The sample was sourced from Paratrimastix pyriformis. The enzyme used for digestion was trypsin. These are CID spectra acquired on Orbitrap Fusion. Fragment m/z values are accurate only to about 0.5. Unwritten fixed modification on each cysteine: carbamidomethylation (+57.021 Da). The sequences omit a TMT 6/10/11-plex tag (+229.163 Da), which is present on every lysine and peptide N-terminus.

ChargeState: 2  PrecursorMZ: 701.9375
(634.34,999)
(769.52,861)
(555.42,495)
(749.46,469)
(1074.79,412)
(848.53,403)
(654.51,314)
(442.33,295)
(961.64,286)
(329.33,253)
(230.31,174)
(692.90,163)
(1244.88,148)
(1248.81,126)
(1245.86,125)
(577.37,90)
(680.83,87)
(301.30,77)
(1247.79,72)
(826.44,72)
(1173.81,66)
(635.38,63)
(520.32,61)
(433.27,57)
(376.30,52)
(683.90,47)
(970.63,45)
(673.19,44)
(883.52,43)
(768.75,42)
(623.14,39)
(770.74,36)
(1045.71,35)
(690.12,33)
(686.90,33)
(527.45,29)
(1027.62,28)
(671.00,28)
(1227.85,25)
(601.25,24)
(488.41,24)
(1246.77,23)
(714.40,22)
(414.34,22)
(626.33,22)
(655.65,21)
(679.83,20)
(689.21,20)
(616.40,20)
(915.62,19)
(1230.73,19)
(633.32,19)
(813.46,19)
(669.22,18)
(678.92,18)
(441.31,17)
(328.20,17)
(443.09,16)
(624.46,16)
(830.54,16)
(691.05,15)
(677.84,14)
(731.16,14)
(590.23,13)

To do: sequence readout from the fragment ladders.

The precursor m/z of 701.9375 at charge 2+ translates to a neutral mass of 1401.860 Da.

y series | from C-terminus | start H2O + H+ (19.018):
y1 376.30: +357.28 = K(+229.16)
y2 433.27: +56.97 = G
y3 520.32: +87.05 = S
y4 577.37: +57.05 = G
y5 634.34: +56.97 = G
y6 749.46: +115.12 = D
y7 848.53: +99.07 = V
y8 961.64: +113.11 = L/I
y9 1074.79: +113.15 = L/I
Subtracting the last y ion from MH+: 328.08 = V with the terminal +229.16

From the N-terminus, the b series, with one proton (1.007) as its origin:
b1 329.33: +328.32 = V with the terminal +229.16
b2 442.33: +113.00 = L/I
b3 555.42: +113.09 = L/I
b4 654.51: +99.09 = V
b5 769.52: +115.01 = D
b6 826.44: +56.92 = G
b7 883.52: +57.08 = G
b8 970.63: +87.11 = S
b9 1027.62: +56.99 = G
Mass difference, last b ion to MH+ minus H2O: 357.24 = K(+229.16)

The peptide matched here is VLLVDGGSGK; its mass is calculated as 1401.860 Da. The masses do not tell L from I, so that choice is not read from the ladders.

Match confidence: 0.99
Peak annotations:
301.30  a1
329.33  b1
376.30  y1
414.34  a2
433.27  y2
442.33  b2
520.32  y3
527.45  a3
555.42  b3
577.37  y4
616.40  y5-H2O
634.34  y5
635.38  y5 iso1
654.51  b4
655.65  b4 iso1
692.90  p-H2O²⁺
749.46  y6
769.52  b5
826.44  b6
848.53  y7
883.52  b7
961.64  y8
970.63  b8
1027.62  b9
1074.79  y9